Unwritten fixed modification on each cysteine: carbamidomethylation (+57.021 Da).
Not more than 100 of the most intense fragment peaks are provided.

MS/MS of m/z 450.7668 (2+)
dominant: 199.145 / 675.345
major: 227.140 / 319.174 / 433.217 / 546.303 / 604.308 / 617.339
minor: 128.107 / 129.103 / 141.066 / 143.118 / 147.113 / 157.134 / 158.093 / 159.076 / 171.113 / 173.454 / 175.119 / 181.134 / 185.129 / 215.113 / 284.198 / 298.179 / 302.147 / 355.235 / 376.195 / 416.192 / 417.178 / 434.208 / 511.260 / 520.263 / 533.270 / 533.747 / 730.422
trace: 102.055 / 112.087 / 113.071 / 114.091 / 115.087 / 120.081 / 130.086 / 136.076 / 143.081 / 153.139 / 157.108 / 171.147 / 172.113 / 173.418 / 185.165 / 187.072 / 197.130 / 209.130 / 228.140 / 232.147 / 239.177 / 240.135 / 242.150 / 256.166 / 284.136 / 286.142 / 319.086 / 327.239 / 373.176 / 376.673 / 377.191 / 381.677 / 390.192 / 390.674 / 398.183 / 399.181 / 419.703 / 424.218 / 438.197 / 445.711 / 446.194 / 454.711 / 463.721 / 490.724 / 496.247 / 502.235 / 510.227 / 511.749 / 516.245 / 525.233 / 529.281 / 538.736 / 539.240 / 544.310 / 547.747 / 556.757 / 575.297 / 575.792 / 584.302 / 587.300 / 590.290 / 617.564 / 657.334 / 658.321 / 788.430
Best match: AVIAIGGSGR
Probability correct: 99%
Modified residues: none; Calculated monoisotopic mass: 899.5189 Da; Explained intensity: 34%; Backbone bonds with an ion: 7 of 9; Taxon: Fusobacterium nucleatum
Fragment matches:
| m/z | ion |
|---|---|
| 112.087 | immonium R-NH3 |
| 143.118 | a2 |
| 157.108 | y1-H2O |
| 158.093 | y1-NH3 |
| 171.113 | b2 |
| 175.119 | y1 |
| 215.113 | y2-NH3 |
| 242.150 | int(AIG) |
| 284.198 | b3 |
| 302.147 | y3-NH3 |
| 319.174 | y3 |
| 327.239 | a4 |
| 355.235 | b4 |
| 376.195 | y4 |
| 416.192 | y5-NH3 |
| 433.217 | y5 |
| 546.303 | y6 |
| 617.339 | y7 |
| 730.422 | y8 |

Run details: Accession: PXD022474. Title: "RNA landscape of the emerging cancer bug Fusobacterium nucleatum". The sample was obtained from Fusobacterium nucleatum subsp. nucleatum ATCC 23726. Recorded for this sample: strain: ATCC 23726. Cleavage enzyme: trypsin. Recorded with HCD fragmentation (instrument: Orbitrap Fusion).